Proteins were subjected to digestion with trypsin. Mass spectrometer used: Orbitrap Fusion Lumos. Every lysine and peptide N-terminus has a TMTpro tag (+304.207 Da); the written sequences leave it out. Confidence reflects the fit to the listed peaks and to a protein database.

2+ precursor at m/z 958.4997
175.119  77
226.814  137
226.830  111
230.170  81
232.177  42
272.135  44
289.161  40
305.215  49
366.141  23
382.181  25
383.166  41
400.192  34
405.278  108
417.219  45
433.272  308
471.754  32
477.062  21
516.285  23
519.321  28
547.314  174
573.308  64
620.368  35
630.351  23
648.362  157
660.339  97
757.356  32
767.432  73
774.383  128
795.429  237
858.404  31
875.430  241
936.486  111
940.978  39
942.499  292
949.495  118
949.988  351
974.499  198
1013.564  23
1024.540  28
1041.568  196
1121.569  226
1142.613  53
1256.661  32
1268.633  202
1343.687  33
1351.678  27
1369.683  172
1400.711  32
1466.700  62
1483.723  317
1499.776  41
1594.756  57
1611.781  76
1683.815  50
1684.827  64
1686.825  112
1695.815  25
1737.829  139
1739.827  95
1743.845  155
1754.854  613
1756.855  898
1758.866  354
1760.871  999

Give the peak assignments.
y1 175.119 | y2 289.161 | y3 417.219 | y4 516.285 | y5 573.308 | y6 660.339 | y7 774.383 | y8 875.430 | y9 974.499 | y10 1121.569 | y11 1268.633 | y12 1369.683 | y13 1483.723 | b1 433.272 | b2 547.314 | b3 648.362 | b4 795.429 | b5 942.499 | b6 1041.568 | b7 1142.613 | b8 1256.661 | b9 1343.687 | b10 1400.711 | b11 1499.776 | y2-NH3 272.135 | y3-NH3 400.192 | y7-NH3 757.356 | y8-NH3 858.404 | y12-H2O 1351.678 | y13-NH3 1466.700 | b3-H2O 630.351 | b6-NH3 1024.540 | a1 405.278 | a2 519.321 | a3 620.368 | a4 767.432 | a6 1013.564 | parent-H2O++ 949.495 | parent-NH3++ 949.988 | tag ion 305.215

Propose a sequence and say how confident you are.
QNTFFVTNSGVQNR
Confidence in the match: 0.99
Could also be: none in contention